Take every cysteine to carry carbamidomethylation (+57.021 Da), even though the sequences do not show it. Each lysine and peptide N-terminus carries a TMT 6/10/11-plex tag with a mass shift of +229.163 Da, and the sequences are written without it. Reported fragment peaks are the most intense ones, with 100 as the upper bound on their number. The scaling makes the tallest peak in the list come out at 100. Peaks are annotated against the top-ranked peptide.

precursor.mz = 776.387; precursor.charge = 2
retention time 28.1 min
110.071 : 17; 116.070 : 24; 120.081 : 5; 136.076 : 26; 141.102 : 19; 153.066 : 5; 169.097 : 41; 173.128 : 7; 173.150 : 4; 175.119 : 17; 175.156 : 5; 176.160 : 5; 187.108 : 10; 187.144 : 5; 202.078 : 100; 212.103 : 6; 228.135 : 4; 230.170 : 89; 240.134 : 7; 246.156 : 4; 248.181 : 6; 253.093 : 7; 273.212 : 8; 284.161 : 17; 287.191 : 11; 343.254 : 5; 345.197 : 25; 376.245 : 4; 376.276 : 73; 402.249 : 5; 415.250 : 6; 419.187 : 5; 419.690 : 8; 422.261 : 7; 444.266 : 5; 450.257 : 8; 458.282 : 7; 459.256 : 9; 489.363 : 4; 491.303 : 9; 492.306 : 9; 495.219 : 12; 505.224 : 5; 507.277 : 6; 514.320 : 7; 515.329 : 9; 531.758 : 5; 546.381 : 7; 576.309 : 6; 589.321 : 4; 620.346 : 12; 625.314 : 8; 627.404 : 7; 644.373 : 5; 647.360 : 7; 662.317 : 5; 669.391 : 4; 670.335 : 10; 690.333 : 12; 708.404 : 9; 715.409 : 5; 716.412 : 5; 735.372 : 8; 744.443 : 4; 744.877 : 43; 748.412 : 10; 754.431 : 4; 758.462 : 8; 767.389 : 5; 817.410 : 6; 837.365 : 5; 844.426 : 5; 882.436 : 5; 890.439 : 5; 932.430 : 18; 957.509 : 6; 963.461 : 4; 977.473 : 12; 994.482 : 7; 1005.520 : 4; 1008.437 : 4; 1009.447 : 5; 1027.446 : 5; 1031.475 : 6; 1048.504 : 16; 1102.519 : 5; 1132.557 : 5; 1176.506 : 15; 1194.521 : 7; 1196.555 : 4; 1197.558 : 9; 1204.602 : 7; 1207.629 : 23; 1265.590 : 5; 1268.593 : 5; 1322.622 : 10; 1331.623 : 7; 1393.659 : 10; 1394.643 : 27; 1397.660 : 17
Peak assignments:
mz,ion
120.081,imm(F)
136.076,imm(Y)
230.170,tag ion
287.191,b1
376.276,y1
422.261,a2
450.257,b2
491.303,y2
507.277,b3
620.346,y3
670.335,b4
735.372,y4
767.389,p-H2O^2
817.410,b5
882.436,y5
932.430,b6
1102.519,y7
1176.506,b8
1265.590,y8
Best candidate: GYGYFDEDK
Confidence in the match: confident
Lower-ranked matches: n/a
Intensity explained: 28%
Bonds covered: 8 of 8
Measured neutral mass: 1550.759 Da
Residues the ladder does not order: none

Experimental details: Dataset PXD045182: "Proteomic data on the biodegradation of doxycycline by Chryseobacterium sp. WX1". The sample under study is from Chryseobacterium sp. P567. The sample: strain: WX1; material: cells; time: 24 h; medium: doxycycline degradation medium. The proteins had been digested by trypsin. The fragmentation method was HCD, and the measurements were made on Orbitrap Exploris 480.